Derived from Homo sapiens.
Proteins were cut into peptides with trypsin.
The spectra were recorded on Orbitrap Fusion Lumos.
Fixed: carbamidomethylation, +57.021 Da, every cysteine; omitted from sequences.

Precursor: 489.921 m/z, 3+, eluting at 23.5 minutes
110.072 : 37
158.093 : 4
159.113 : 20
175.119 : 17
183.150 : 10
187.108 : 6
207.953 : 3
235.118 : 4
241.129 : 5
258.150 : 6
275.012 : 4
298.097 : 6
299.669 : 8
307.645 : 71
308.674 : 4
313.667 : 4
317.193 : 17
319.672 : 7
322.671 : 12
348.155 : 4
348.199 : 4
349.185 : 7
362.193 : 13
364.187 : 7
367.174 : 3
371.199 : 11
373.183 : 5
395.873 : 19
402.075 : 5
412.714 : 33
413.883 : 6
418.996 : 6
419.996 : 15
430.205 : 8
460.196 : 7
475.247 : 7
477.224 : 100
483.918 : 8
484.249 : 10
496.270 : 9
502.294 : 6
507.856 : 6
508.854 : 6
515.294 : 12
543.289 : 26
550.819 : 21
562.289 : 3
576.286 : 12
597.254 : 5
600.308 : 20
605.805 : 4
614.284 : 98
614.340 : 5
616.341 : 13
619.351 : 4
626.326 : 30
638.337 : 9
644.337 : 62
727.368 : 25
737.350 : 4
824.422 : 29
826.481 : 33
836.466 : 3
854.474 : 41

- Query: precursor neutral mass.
  The value is 1466.741 Da, the product of (m/z − 1.00728) and 3.

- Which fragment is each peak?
  y4 477.224
y5 614.284
y5(2+) 307.645
b6 644.337
b8 854.474
imm. H 110.072
a8 826.481
y7(2+) 412.714
b6-H2O 626.326
y7 824.422
b5 543.289
y6 727.368
y3 317.193
y1 175.119
b7-H2O(2+) 362.193
a6 616.341
b6(2+) 322.671
b10(2+) 576.286
a5 515.294
b7(2+) 371.199
precursor-NH3(3+) 484.249
b9(2+) 496.270
b4 430.205
precursor-H2O(3+) 483.918
y4-NH3 460.196
y6(2+) 364.187
HC internal 298.097
b3 373.183
b2-NH3 241.129
y5-NH3 597.254
y11(2+) 605.805
y1-NH3 158.093
b6-H2O(2+) 313.667
b8-H2O 836.466

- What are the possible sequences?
  1) TRDGLTPLHCAAR, very high, 99%

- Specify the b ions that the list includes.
  b3, b4, b5, b6, b7, b8, b9 and b10.